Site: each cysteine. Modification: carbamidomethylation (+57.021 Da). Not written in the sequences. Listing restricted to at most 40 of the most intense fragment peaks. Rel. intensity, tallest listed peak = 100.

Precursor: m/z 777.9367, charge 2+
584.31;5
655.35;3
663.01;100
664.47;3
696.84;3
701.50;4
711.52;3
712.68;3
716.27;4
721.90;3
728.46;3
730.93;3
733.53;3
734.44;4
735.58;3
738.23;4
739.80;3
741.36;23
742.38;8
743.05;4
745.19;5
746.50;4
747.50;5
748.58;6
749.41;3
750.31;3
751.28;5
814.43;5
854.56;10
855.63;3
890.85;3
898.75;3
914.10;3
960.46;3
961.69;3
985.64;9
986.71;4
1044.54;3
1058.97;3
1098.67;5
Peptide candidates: {"MVPEIMIPLVGEVK": "fairly confident"}
Modifications: none; Share of listed intensity explained: 63%
Fragment annotation:
741.36,y7
854.56,y8
985.64,y9
1098.67,y10
663.01,y12^2
701.50,b6
814.43,b7
742.38,y7 M+1
855.63,y8 M+1
986.71,y9 M+1

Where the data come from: Sample conditions: organism: Mus musculus gut microbiota; material: stool; treatment: 15N-labelled diet; mixture: labelled sample plus unlabelled day 0 reference. Proteolysis: trypsin. Precursors were fragmented using CID; instrument: LTQ Orbitrap Elite. MS2 resolution: low (0.5 m/z tolerance).